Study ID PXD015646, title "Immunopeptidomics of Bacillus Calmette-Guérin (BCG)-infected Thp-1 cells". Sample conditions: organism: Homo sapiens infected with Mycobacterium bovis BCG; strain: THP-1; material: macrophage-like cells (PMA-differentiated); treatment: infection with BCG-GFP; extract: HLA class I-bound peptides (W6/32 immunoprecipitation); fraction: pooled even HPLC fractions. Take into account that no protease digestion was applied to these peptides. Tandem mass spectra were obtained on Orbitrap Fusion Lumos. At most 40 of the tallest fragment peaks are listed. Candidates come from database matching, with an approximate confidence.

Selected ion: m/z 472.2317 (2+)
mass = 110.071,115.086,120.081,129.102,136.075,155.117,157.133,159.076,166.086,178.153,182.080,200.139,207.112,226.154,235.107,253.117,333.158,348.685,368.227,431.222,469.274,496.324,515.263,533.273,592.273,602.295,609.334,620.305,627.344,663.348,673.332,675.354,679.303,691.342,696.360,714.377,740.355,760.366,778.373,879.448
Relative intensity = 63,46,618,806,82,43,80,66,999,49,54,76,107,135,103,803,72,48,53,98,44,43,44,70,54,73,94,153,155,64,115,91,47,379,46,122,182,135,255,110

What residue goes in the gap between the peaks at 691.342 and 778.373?
Here the gap is 87.031, a match for serine (S) with its residue mass of 87.032.

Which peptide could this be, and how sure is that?
M[Oxidation]GKVTSASF
Match confidence: confident, 99%

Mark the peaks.
y1 166.086; y2 253.117; imm(F) 120.081; b7 691.342; b8 778.373; b7-CH4SO 627.344; b6 620.305; b8-H2O 760.366; b8-CH4SO 714.377; b7-H2O 673.332; y2-H2O 235.107; b6-H2O 602.295; b3 333.158; b5 533.273; internal SA 159.076; a7 663.348; b4-CH4SO 368.227; b5-CH4SO 469.274; b5-H2O 515.263

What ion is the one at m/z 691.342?
Identity of m/z 691.342: b7 - the first 7 residues (MGKVTSA), charge 1+.

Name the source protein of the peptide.
Protein deacetylase HDAC6 (HDAC6, Q9UBN7, Homo sapiens), residues 879 to 887.